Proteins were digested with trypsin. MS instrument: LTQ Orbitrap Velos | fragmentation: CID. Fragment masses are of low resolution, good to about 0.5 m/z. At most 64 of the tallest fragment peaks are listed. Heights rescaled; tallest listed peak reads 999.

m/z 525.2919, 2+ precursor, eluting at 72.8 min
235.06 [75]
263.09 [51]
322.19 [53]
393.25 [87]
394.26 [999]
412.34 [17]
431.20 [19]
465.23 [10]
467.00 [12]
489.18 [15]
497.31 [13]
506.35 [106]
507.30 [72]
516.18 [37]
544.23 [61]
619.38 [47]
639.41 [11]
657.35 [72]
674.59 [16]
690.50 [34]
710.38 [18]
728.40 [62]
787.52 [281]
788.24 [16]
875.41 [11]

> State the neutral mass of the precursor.
1048.569 Da. Working: subtract the proton mass 1.00728 from the m/z, then multiply by 2.

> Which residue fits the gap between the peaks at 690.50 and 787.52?
The two peaks differ by 97.02; this matches proline (P), residue mass 97.05.

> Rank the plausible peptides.
#1 DFPALLAFR (99%)

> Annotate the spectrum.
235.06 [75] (a2)
263.09 [51] (b2)
322.19 [53] (y2)
393.25 [87] (y3)
394.26 [999] (y7^2+)
412.34 [17] (n/a)
431.20 [19] (b4)
465.23 [10] (n/a)
467.00 [12] (n/a)
489.18 [15] (n/a)
497.31 [13] (n/a)
506.35 [106] (y4)
507.30 [72] (n/a)
516.18 [37] (n/a)
544.23 [61] (b5)
619.38 [47] (y5)
639.41 [11] (n/a)
657.35 [72] (b6)
674.59 [16] (n/a)
690.50 [34] (y6)
710.38 [18] (b7-H2O)
728.40 [62] (b7)
787.52 [281] (y7)
788.24 [16] (n/a)
875.41 [11] (n/a)

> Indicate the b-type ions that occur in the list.
b2, b4, b5, b6 and b7.

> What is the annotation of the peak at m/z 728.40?
m/z 728.40 is due to b7, that is, the first 7 residues (DFPALLA), charge 1+.